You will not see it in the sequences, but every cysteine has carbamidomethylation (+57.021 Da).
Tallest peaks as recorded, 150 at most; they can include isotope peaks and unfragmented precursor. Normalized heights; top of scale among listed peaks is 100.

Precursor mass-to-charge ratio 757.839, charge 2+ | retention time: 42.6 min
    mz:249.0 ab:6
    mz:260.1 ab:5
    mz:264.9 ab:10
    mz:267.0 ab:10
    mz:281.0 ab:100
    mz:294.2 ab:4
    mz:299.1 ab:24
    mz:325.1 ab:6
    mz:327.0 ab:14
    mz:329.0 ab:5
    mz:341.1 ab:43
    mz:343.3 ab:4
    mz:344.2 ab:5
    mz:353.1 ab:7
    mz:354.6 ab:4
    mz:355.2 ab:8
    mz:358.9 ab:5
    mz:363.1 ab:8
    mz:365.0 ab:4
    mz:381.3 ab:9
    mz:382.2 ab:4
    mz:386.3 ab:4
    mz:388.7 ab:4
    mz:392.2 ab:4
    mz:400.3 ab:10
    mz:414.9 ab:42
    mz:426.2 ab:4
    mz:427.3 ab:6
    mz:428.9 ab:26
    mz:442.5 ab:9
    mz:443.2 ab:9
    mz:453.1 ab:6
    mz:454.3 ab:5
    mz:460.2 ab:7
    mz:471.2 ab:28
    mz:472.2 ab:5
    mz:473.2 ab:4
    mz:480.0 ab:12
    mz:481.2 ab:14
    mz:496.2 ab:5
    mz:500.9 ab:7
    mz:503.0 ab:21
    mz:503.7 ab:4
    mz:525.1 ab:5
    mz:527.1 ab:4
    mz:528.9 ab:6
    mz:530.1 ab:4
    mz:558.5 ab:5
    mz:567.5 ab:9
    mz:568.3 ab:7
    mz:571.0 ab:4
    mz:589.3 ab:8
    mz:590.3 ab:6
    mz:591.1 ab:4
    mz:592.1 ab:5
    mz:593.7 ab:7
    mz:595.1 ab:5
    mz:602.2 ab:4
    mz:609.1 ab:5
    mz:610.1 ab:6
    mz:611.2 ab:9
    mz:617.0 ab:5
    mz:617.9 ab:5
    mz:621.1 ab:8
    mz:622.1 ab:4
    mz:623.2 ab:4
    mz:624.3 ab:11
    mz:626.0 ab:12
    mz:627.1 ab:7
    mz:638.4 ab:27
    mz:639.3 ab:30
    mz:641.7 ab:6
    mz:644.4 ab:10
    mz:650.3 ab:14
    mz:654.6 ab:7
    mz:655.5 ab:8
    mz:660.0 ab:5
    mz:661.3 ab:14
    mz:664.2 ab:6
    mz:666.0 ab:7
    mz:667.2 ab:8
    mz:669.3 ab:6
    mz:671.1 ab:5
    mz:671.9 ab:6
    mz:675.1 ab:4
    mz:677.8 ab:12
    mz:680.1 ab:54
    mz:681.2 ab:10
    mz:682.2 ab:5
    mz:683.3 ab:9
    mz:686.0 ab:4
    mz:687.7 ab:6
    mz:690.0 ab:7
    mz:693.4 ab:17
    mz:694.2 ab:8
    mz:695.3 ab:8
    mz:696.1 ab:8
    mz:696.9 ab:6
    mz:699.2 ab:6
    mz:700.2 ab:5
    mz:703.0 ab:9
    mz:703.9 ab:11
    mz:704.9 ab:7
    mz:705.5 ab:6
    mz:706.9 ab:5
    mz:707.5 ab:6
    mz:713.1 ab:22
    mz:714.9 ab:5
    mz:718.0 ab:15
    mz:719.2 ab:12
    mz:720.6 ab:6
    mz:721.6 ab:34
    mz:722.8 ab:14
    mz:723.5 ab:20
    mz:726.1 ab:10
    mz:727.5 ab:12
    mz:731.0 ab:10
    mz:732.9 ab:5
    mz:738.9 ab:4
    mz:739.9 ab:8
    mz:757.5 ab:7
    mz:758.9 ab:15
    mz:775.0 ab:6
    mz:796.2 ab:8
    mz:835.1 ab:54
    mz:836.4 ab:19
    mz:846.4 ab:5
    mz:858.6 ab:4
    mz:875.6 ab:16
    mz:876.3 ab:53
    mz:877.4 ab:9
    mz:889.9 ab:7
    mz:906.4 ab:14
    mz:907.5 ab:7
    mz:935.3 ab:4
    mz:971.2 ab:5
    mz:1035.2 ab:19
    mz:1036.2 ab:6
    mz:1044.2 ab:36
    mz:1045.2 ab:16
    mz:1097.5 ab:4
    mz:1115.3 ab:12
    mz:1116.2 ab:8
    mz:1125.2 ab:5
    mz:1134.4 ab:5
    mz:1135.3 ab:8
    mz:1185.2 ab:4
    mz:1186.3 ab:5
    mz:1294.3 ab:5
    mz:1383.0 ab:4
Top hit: QAEAAPAPVAEVCSD (98%)
Modified residues: only the fixed ones
Molecular formula: C62H99N17O25S
Share of listed intensity explained: 27%
Bonds covered: 8 of 14
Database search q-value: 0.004
Protein: Outer membrane porin F (oprF, Q88L46)
Precursor neutral mass: 1513.663 Da
Cleavage: one end was not made by the enzyme
Order not fixed by the main ion series: Q1-E3, P6-A7, P8-V9, C13-D15
Fragment ions:
329.0 b3
400.3 b4
443.2 a5
453.1 b5-H2O
471.2 b5
472.2 b5 isotope
480.0 y4
609.1 y5
621.1 b7-H2O
639.3 b7
680.1 y6
681.2 y6 isotope
719.2 b8-NH3
835.1 b9
876.3 y8
877.4 y8 isotope
906.4 b10
907.5 b10 isotope
1035.2 b11
1036.2 b11 isotope
1044.2 y10
1045.2 y10 isotope
1115.3 y11
1116.2 y11 isotope
1134.4 b12

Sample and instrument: Biological source: Pseudomonas putida KT2440. The study identifies proteins interacting with the PHA granule phasin PhaF in Pseudomonas putida KT2440 by His6-PhaF pull-down compared with no-bait controls on Ni-Sepharose. Separately, the PHA granule-associated proteome was determined using granules isolated by glycerol or sucrose gradient methods from cells grown under nitrogen-limited, PHA-accumulating conditions. Recorded for this sample: strain: KT2440; material: PHA granules; medium: M63 nitrogen-limited minimal medium with 15 mM sodium octanoate; time: 24 hours; extract: glycerol gradient granule isolation. Proteins were digested with trypsin. MS2 spectra: CID, acquired on LTQ Orbitrap Velos. Fragments were measured at unit resolution, so match them within 0.5 m/z.